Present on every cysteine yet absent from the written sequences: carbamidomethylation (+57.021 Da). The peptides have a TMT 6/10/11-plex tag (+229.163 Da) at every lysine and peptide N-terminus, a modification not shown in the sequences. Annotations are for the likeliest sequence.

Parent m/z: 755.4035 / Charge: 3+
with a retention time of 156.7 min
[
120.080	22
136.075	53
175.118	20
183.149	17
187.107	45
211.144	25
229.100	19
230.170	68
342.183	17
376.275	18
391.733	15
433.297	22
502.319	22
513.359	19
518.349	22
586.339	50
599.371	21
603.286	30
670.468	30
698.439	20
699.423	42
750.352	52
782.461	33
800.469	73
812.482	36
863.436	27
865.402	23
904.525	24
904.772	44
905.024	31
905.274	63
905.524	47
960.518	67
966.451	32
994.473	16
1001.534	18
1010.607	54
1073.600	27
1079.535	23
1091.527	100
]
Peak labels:
175.118,y1 +R
603.286,y6
750.352,y7 +F
863.436,y8 +L
994.473,y9 +M
1091.527,y10 +P
586.339,b4
699.423,b5 +L
800.469,b6 +T
1010.607,b8 +PL
782.461,b6-H2O
183.149,internal-PL-CO
211.144,internal-PL
229.100,internal-PM
342.183,internal-PML
120.080,imm. F
136.075,imm. Y
230.170,intact tag
Peptide candidates:
* GLGELTPLYPMLFGGGQER (confidence 99%)
PTMs: only the fixed ones; Chemical formula: C100[13C]4H163N24[15N]O29S; Monoisotopic mass: 2263.1874 Da; Share of listed intensity explained: 52%; Cleavages seen: 10 of 18; Source protein: Selenocysteine lyase (SCLY, A0ABI7X0A7); Protein positions: 263-281; Protein's organism: Felis catus; Order taken from the database: G1-E4, P7-L8, G14-E18

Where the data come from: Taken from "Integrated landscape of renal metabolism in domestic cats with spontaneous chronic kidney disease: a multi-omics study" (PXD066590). The biological source of the sample is Felis catus. Conditions of this sample: material: kidney cortex. Enzyme: trypsin. The mass spectrometer used for acquisition was Orbitrap Fusion Lumos.